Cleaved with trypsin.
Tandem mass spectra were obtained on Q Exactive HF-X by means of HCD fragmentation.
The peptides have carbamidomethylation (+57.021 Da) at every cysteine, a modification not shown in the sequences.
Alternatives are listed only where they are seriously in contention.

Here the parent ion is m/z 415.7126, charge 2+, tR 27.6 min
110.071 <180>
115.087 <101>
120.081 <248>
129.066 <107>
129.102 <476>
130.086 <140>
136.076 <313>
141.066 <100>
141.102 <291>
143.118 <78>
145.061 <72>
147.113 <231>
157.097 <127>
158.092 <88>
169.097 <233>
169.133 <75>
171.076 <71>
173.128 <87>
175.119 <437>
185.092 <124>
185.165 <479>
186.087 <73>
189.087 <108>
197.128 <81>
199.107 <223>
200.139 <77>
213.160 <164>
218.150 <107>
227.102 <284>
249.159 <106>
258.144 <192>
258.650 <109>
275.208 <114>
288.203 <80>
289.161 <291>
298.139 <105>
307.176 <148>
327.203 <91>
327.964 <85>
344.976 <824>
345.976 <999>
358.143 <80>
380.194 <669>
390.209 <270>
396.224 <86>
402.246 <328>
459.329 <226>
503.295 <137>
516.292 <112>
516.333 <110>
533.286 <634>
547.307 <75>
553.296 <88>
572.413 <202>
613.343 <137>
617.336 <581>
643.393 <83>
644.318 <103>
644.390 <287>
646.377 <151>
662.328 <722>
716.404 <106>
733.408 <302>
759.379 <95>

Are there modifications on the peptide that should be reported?
Nope.

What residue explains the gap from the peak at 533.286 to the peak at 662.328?
The gap amounts to 129.042; the matching residue is glutamate (E) at residue mass 129.043.

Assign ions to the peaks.
175.119 y1; 289.161 y3; 402.246 y4; 533.286 y5; 662.328 y6; 759.379 y7; 380.194 y7++; 169.097 b2; 298.139 b3; 158.092 y1-NH3; 644.318 y6-H2O; 141.102 a2; 358.143 internal PEM

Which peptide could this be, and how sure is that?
{"APEMLGGR": 0.99}

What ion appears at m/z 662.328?
m/z 662.328 is labelled y6, which refers to the last 6 residues (EMLGGR), charge 1+.